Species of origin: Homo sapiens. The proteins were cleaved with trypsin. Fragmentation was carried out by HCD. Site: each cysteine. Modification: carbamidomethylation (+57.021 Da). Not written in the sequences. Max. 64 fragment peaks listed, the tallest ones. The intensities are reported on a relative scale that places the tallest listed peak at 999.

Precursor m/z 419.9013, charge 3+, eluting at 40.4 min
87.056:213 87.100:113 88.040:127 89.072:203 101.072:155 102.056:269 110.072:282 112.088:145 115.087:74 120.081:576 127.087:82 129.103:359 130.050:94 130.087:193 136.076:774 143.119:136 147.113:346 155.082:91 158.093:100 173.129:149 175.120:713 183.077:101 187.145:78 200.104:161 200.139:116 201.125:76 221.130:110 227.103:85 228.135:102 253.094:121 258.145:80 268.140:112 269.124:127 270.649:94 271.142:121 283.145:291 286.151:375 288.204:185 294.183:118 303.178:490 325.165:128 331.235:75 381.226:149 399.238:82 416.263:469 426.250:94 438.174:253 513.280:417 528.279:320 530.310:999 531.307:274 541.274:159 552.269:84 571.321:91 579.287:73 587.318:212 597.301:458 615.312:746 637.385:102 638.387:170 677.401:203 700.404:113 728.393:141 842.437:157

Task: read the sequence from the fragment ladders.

The uncharged mass of the precursor at m/z 419.9013 (3+) is 1256.682 Da.

y series read C-terminus first; origin at water plus a proton (19.018):
y1 175.120: +156.102 = R
y2 303.178: +128.058 = Q
y3 416.263: +113.085 = L/I
y4 530.310: +114.047 = N
From: last y ion; to: whole peptide (MH+); difference: 727.38 = an open gap

Here is the b series, read from the N-terminus and starting from a proton (1.007):
b2 286.151: +285.144 = possibly E + R, or V + W (order not shown)
b3 399.238: +113.087 = L/I
b4 528.279: +129.041 = E
b5 615.312: +87.033 = S
b6 728.393: +113.081 = L/I
b7 842.437: +114.044 = N
Subtract the last b ion from the whole peptide (MH+, less water): 397.24 = an open gap

The steps fix [gap 285.144]LESLNLQR, where a mass stands for residues that they leave open. L is written for L/I.

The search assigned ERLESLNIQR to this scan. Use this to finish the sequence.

ER accounts for the 285.144 gap (calc. 285.144).
Whole peptide: calculated 1256.684 Da, measured 1256.682.

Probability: 0.99
Marked peaks: 87.06 = imm(N), 101.07 = imm(Q), 102.06 = a1, 112.09 = imm(R-NH3), 158.09 = y1-NH3, 173.13 = internal SL-CO, 175.12 = y1, 200.14 = internal LN-CO, 201.13 = internal SL, 228.14 = internal LN, 268.14 = b2-H2O, 269.12 = b2-NH3, 286.15 = b2, 303.18 = y2, 381.23 = b3-H2O, 399.24 = b3, 416.26 = y3, 513.28 = y4-NH3, 528.28 = b4, 530.31 = y4, 587.32 = a5, 597.30 = b5-H2O, 615.31 = b5, 700.40 = a6, 728.39 = b6, 842.44 = b7